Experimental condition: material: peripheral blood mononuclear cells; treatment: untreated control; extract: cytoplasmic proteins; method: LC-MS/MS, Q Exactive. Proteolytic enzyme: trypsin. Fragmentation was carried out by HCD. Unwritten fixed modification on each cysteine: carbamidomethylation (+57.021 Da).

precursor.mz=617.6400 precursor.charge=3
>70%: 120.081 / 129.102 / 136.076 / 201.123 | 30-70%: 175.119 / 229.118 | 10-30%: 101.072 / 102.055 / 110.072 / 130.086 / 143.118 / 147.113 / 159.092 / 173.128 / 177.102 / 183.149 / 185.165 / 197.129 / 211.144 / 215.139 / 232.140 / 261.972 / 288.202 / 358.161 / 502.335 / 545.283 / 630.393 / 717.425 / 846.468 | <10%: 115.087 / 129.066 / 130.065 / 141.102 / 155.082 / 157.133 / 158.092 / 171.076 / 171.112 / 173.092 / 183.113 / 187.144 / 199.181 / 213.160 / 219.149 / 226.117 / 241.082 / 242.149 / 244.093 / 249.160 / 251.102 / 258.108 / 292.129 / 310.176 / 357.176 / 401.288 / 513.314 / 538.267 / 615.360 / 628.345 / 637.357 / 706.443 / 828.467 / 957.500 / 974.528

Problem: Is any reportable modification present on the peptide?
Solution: No, none to report.

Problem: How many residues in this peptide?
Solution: Peptide length = 16 residues.

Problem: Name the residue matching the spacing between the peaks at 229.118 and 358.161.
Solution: The distance between the peaks is 129.043, which fits the residue mass of glutamate (E), 129.043.

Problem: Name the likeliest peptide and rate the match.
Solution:
  DLEIQDYQESGATLIR, confident, 99%

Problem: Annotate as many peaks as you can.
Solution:
  101.07 Imm-Q
  102.06 Imm-E
  136.08 Imm-Y
  158.09 y1-NH3
  175.12 y1
  201.12 a2
  229.12 b2
  288.20 y2
  357.18 int(IQD)
  358.16 b3
  401.29 y3
  502.34 y4
  630.39 y6
  717.43 y7
  846.47 y8
  957.50 y9-NH3
  974.53 y9

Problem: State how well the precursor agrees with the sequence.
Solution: Computed m/z 617.6425, giving -4.1 ppm error.

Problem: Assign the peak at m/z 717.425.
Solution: The peak at m/z 717.425 is the ion y7, which here means the last 7 residues (SGATLIR), charge 1+.